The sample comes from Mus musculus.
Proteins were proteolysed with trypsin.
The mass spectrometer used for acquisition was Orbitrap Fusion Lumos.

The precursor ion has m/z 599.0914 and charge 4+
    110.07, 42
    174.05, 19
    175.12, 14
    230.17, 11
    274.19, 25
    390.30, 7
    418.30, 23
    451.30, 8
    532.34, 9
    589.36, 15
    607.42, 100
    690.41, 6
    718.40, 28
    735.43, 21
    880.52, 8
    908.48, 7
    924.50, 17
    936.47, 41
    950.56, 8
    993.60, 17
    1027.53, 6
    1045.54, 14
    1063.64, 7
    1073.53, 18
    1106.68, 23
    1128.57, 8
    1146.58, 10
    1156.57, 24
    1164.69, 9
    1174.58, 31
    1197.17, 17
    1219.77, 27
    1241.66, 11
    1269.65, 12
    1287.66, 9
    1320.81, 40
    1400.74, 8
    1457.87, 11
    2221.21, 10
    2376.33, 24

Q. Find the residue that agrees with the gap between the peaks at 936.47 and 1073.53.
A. Between the peaks lies a gap of 137.06, matching histidine (H), for which the residue mass is 137.06.

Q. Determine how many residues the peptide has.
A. 15 residues.

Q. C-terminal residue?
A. R (arginine).

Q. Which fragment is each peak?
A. y1 +R = 175.12; y2 +K[+304.2071] = 607.42; y5 +ASD = 880.52; y6 +L = 993.60; y7 +I = 1106.68; y8 +I = 1219.77; y9 +T = 1320.81; y10 +H = 1457.87; b1 +[+304.2071]-I = 418.30; b2 +N = 532.34; b3 +G = 589.36; b4 +E = 718.40; b5 +W[+31.9898] = 936.47; b6 +H = 1073.53; b7 +T = 1174.58; b8 +I = 1287.66; b9 +I = 1400.74; b7-H2O = 1156.57; b8-H2O = 1269.65; a1 = 390.30; a4 = 690.41; a5 = 908.48; a6 = 1045.54; a7 = 1146.58; precursor²⁺ = 1197.17; Imm-H = 110.07

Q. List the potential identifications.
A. [+304.2071]-INGEW[+31.9898]HTIILASDK[+304.2071]R
ID confidence: high
Close rivals: none

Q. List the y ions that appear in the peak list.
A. y1, y2, y5, y6, y7, y8, y9 and y10.

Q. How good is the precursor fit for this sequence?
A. Theoretical m/z 599.0913; mass error +0.2 ppm.